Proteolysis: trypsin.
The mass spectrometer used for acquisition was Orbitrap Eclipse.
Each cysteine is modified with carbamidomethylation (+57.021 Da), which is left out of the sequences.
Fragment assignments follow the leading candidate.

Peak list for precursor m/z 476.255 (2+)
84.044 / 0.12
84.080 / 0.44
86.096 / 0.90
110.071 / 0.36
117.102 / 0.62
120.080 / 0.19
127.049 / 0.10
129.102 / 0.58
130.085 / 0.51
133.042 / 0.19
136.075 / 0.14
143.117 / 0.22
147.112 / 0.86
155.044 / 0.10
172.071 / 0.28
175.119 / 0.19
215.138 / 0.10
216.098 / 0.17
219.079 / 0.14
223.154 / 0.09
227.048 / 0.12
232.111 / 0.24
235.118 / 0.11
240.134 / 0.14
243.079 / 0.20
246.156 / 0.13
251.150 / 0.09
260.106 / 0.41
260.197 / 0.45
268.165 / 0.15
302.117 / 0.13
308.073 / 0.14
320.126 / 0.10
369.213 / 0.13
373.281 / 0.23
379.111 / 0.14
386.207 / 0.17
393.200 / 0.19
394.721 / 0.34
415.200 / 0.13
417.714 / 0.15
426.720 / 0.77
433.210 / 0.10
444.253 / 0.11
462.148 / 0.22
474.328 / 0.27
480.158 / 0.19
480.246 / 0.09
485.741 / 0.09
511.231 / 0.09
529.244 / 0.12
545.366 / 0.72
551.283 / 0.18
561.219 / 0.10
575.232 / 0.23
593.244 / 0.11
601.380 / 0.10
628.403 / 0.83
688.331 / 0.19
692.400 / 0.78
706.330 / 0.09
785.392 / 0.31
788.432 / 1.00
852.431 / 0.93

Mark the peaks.
147.112 [y1], 260.197 [y2], 373.281 [y3], 474.328 [y4], 545.366 [y5], 692.400 [y6], 852.431 [y7], 426.720 [y7 2+], 260.106 [b2], 129.102 [y1-H2O], 130.085 [y1-NH3], 628.403 [y6-CH4SO], 788.432 [y7-CH4SO], 394.721 [y7-CH4SO 2+], 417.714 [y7-H2O 2+], 561.219 [b5-H2O], 232.111 [a2], 444.253 [parent-CH4SO 2+], 215.138 [internal-TL], 219.079 [internal-M[Oxidation]A], 302.117 [internal-M[Oxidation]AT-H2O], 308.073 [internal-CM[Oxidation]], 320.126 [internal-M[Oxidation]AT], 379.111 [internal-CM[Oxidation]A], 433.210 [internal-M[Oxidation]ATL], 480.158 [internal-CM[Oxidation]AT], 84.080 [imm(K-NH3)], 86.096 [imm(L/I)], 133.042 [imm(C(cam))]

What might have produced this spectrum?
1. VCM[Oxidation]ATLLK, 99%

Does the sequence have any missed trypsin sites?
Zero.

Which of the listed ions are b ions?
b2.

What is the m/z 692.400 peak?
The peak at m/z 692.400 is assigned to y6, which represents the last 6 residues (MATLLK), charge 1+.